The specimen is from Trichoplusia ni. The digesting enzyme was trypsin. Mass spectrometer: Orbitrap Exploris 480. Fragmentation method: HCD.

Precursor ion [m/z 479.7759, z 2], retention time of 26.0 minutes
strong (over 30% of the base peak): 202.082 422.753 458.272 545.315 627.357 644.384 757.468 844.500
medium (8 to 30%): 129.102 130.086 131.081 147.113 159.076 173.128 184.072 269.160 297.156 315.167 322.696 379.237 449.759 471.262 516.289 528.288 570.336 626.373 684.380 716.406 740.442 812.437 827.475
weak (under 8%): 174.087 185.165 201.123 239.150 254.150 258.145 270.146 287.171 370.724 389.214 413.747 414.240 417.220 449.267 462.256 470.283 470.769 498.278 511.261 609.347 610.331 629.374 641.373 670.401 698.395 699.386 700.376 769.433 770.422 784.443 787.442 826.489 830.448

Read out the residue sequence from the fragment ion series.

The precursor ion (m/z 479.7759, charge 2+) has a neutral mass of 957.537 Da.

y ions read from the C-terminal end; the starting point is water plus a proton (19.018):
y1 147.113: +128.095 = K
y3 389.214: +242.101 = tentatively N + Q, order unknown
y4 545.315: +156.101 = R
y5 644.384: +99.069 = V
y6 757.468: +113.084 = L/I
y7 844.500: +87.032 = S
From the final y ion to the whole peptide (MH+): 114.04 = maybe N, or G + G

Take a proton (1.007) as the start and read the b series from the N-terminus:
b2 202.082: +201.075 = tentatively N + S, order unknown
b3 315.167: +113.085 = L/I
b5 570.336: +255.169 = tentatively R + V, order unknown
b6 684.380: +114.044 = N
b7 812.437: +128.057 = Q
Between the last b ion and the whole peptide (MH+ - H2O): 128.10 = K

Sequence with mass gaps: <114.04>SLVRNQK. I and L are not distinguished.

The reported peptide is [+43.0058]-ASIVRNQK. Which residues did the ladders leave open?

114.04 Da is [+43.0058]-A, whose residues add up to 114.043.
Total: 957.536 Da calculated, 957.537 Da from the precursor.

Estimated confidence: 85%
Peak annotations:
147.113  y1
389.214  y3
545.315  y4
644.384  y5
322.696  y5^2+
757.468  y6
379.237  y6^2+
844.500  y7
422.753  y7^2+
202.082  b2
315.167  b3
570.336  b5
684.380  b6
812.437  b7
129.102  y1-H2O
130.086  y1-NH3
258.145  y2-NH3
528.288  y4-NH3
627.357  y5-NH3
740.442  y6-NH3
370.724  y6-NH3^2+
826.489  y7-H2O
827.475  y7-NH3
413.747  y7-H2O^2+
184.072  b2-H2O
297.156  b3-H2O
174.087  a2
287.171  a3
784.443  a7
470.769  precursor-H2O^2+
471.262  precursor-NH3^2+
173.128  int(SI-CO)
201.123  int(SI)
498.278  int(VRNQ)